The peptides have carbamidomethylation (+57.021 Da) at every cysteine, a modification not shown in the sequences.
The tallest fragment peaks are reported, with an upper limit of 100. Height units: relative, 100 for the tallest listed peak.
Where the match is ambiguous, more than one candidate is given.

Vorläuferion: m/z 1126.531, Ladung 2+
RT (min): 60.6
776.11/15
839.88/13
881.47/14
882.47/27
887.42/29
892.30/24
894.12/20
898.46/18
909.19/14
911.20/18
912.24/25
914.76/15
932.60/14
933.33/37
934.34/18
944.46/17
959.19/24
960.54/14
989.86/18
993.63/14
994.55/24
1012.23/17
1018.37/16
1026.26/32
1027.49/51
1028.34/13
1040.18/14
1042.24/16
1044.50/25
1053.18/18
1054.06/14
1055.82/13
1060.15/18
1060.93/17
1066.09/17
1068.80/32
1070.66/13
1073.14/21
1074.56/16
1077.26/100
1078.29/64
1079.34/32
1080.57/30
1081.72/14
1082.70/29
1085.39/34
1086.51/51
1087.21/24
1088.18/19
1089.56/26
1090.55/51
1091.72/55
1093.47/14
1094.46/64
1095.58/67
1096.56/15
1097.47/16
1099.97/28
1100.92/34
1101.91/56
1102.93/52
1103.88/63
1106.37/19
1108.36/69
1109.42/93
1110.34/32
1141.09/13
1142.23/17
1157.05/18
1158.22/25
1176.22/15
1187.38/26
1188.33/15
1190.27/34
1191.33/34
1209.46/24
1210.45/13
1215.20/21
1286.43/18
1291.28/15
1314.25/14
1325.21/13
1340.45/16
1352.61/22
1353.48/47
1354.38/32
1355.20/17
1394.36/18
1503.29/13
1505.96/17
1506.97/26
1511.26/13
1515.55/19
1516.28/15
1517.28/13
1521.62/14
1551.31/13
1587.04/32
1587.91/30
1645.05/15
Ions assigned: 892.30 = y7 | 1077.26 = y9 +GQ | 1190.27 = y10 +L | 1353.48 = y11 +Y | 1026.26 = y16 2+ | 1078.29 = y9 iso1 | 1354.38 = y11 iso1
Call: TVEYNEYYLGQM(+15.99)NELLTR
Conf.: very likely
Share of listed intensity explained: 13%
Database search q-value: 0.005
Measured neutral mass: 2251.047 Da
Order taken from the database: T1-V2, E3-Y7, G10-Q11, M12-R18

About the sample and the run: Untargeted LC-MS runs of samples labelled Opuntia (prickly pear cactus), in two groups coded E and EndoR that were acquired on different occasions. Proteins were digested with trypsin. Ion dissociation was performed by CID. Fragment m/z values are accurate only to about 0.5.